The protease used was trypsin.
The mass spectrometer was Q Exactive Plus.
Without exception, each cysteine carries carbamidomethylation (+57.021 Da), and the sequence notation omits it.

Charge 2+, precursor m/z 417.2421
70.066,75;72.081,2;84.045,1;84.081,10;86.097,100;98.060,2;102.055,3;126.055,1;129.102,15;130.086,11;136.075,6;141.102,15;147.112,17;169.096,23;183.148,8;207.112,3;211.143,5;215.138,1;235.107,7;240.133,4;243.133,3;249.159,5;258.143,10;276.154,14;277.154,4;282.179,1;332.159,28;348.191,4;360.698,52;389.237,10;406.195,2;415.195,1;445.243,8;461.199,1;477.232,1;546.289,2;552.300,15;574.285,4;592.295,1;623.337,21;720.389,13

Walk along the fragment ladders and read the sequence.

Precursor m/z 417.2421 at 2+ works out to 832.470 Da neutral mass.

From the C-terminus, the y series, with water plus one proton (19.018) as its origin:
y1 147.112: +128.094 = K
y2 276.154: +129.042 = E
y3 389.237: +113.083 = L/I
y4 552.300: +163.063 = Y
y5 623.337: +71.037 = A
y6 720.389: +97.052 = P
Intact peptide (MH+) less the final y ion: 113.09 = L/I

The b-ion series, read from the N-terminus, with a start of 1.007 (one proton):
b2 211.143: +210.136 = perhaps L/I + P (order unknown)
b3 282.179: +71.036 = A
b4 445.243: +163.064 = Y
Difference between MH+ less water and the last b ion: 370.22 = an unread stretch

The assignment is LPAYIEK, and calculation gives its mass as 832.469 Da. The ladders do not distinguish L from I.

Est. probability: 0.99
Assignments: 70.07 -> imm P | 84.05 -> imm E-H2O | 84.08 -> imm K-NH3 | 86.10 -> imm L/I | 102.06 -> imm E | 129.10 -> y1-H2O | 130.09 -> y1-NH3 | 136.08 -> imm Y | 141.10 -> PA-CO internal | 147.11 -> y1 | 169.10 -> PA internal | 183.15 -> a2 | 207.11 -> AY-CO internal | 211.14 -> b2 | 215.14 -> IE-CO internal | 235.11 -> AY internal | 243.13 -> IE internal | 249.16 -> YI-CO internal | 258.14 -> y2-H2O | 276.15 -> y2 | 277.15 -> YI internal | 282.18 -> b3 | 332.16 -> PAY internal | 348.19 -> AYI internal | 360.70 -> y6++ | 389.24 -> y3 | 406.20 -> YIE internal | 445.24 -> b4 | 477.23 -> AYIE internal | 552.30 -> y4 | 574.29 -> PAYIE internal | 623.34 -> y5 | 720.39 -> y6